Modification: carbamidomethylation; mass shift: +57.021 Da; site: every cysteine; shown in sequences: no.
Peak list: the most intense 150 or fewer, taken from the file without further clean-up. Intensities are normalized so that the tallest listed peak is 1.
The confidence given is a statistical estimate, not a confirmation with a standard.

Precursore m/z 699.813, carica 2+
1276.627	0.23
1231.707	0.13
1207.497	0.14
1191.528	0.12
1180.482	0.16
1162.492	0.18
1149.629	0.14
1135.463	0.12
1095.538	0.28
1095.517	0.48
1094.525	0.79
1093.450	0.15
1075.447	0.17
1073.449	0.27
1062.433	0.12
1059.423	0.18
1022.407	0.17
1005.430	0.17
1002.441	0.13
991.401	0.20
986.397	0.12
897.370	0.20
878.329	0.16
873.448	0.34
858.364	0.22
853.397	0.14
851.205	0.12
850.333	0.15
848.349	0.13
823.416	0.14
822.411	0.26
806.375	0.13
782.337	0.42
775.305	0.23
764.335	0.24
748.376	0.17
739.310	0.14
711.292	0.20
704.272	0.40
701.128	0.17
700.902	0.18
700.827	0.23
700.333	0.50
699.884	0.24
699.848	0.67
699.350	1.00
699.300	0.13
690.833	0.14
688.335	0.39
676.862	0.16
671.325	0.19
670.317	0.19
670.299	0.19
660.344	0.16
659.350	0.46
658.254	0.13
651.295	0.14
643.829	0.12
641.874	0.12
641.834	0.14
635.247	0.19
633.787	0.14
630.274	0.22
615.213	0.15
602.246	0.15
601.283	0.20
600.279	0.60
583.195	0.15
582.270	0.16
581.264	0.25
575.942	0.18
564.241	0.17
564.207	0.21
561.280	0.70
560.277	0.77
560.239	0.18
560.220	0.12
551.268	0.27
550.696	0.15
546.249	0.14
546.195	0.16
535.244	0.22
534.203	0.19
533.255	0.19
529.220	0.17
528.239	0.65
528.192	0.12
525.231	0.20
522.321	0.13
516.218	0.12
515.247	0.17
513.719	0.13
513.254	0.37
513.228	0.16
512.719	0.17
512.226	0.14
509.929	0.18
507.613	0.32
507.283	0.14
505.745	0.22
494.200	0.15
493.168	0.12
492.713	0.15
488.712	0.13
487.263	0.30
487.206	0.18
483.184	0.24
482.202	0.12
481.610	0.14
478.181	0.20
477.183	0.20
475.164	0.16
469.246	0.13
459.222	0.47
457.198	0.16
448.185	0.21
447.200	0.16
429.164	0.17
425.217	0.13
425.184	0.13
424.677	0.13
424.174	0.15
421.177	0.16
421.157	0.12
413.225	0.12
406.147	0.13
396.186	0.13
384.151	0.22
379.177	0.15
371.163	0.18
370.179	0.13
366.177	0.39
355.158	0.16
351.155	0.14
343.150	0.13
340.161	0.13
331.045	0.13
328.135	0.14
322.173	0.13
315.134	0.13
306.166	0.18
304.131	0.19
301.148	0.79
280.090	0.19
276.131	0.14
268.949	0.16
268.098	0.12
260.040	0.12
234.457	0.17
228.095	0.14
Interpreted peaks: 306.166: y3 +SSL, 551.268: y6 +SSA, 711.292: y7 +C, 782.337: y8 +A, 301.148: b3 +SNV, 459.222: b5 +AS, 546.249: b6 +S, 688.335: b8 +AA, 848.349: b9 +C, 1022.407: b11 +SS, 1093.450: b12 +A, 1180.482: b13 +S, 533.255: y6-H2O, 764.335: y8-H2O, 355.158: b4-NH3, 528.239: b6-H2O, 529.220: b6-NH3, 670.317: b8-H2O, 1075.447: b12-H2O, 1162.492: b13-H2O
Best hit: SNVASSAACSSASSL (confidence 99%)
Calculated mass: 1397.6093 Da
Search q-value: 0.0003
Protein: Alpha-internexin (INA, Q16352)
Location: 46-60
Organism: Homo sapiens
Neutral mass: 1397.611 Da
Peptide ends: one end was not made by the enzyme
Order taken from the database: S1-V3, A4-S5, S14-L15

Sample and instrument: Organism of origin: Homo sapiens. Conditions of this sample: strain: FreeStyle 293-F; material: cells; treatment: vehicle (DMSO); time: 10 min. Enzyme: trypsin.